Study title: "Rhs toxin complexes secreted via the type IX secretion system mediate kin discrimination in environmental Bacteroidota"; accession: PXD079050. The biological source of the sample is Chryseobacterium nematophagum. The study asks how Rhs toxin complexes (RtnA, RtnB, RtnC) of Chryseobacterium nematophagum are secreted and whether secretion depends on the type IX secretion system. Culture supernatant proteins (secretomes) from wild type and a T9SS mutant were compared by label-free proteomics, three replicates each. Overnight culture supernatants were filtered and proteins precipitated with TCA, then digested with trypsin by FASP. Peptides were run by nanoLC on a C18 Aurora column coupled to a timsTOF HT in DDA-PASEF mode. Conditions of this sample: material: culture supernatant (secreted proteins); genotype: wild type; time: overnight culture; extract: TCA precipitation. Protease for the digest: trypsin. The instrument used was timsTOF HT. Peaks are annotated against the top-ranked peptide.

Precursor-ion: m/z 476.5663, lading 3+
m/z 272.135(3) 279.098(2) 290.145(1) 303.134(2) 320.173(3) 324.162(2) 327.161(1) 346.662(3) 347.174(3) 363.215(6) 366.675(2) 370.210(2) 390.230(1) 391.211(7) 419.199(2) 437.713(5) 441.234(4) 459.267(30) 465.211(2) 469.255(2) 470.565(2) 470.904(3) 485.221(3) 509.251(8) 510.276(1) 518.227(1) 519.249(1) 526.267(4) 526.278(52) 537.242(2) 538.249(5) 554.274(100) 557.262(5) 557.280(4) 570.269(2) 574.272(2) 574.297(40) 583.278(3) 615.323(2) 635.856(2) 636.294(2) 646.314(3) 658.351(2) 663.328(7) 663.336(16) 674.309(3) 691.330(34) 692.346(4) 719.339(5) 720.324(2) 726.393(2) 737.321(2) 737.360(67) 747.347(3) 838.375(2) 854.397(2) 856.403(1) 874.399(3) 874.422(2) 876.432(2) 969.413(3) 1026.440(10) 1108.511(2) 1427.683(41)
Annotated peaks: 459.267 y4; 574.297 y5; 737.360 y6; 874.422 y7; 437.713 y7++; 519.249 y8++; 1108.511 y9; 636.294 y10++; 320.173 b2; 391.211 b3; 554.274 b4; 691.330 b5; 854.397 b6; 969.413 b7; 485.221 b7++; 1026.440 b8; 570.269 b9++; 272.135 y2-NH3; 557.262 y5-NH3; 719.339 y6-H2O; 720.324 y6-NH3; 856.403 y7-H2O; 537.242 b4-NH3; 674.309 b5-NH3; 363.215 a3; 526.278 a4; 663.336 a5; 470.565 precursor-H2O+++; 1427.683 precursor; 279.098 int YD; 470.904 precursor-H2O+++ isotope
Sequence: RYAYHYDGLNR
Certainty: 99%
Calculated mass: 1426.6742 Da
Matched intensity: 84%
Bonds covered: 9 of 10
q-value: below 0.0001
Observed mass: 1426.677 Da
Stretches of unproven order: N10-R11